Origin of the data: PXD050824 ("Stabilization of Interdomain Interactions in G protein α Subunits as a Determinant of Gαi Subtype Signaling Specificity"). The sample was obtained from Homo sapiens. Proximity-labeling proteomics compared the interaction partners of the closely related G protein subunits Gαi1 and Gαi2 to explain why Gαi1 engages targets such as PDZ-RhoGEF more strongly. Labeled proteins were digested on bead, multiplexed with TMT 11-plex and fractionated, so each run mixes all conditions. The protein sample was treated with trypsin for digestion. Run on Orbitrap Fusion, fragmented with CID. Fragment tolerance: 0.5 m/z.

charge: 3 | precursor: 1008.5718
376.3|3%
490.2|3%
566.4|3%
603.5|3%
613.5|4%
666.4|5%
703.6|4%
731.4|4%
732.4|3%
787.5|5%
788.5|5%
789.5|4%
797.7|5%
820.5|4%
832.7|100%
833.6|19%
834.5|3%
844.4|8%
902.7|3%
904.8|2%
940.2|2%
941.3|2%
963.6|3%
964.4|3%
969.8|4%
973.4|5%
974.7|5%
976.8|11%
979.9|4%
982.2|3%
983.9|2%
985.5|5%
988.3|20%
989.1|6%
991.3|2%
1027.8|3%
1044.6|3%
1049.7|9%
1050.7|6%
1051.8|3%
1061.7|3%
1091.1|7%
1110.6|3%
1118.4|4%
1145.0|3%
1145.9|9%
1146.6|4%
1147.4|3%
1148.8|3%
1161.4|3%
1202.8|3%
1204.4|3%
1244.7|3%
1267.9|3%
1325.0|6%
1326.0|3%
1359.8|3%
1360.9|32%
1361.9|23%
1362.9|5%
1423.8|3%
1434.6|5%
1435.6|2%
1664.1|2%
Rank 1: (tmt)-EMIQLPGARPILDPVDFLGLQDK(tmt) (0.99)
Modifications: a TMT 6/10/11-plex tag on the N-terminus and a TMT 6/10/11-plex tag on K23
Calculated monoisotopic mass: 3022.6931 Da
Explained intensity: 53%
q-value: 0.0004
Organism: Homo sapiens
Stretches of unproven order: E1-M2, P6-R9, P10-D13, P14-D16, G19-D22
Peak identities:
mz,ion
376.3,y1
490.2,b2
603.5,b3
613.5,b9 2+
731.4,b4
832.7,b13 2+
844.4,b5
902.7,y6
988.3,b16 2+
1049.7,y7
1050.7,y7 isotope
1061.7,b17 2+
1118.4,b18 2+
1360.9,y10
1361.9,y10 isotope
1664.1,b13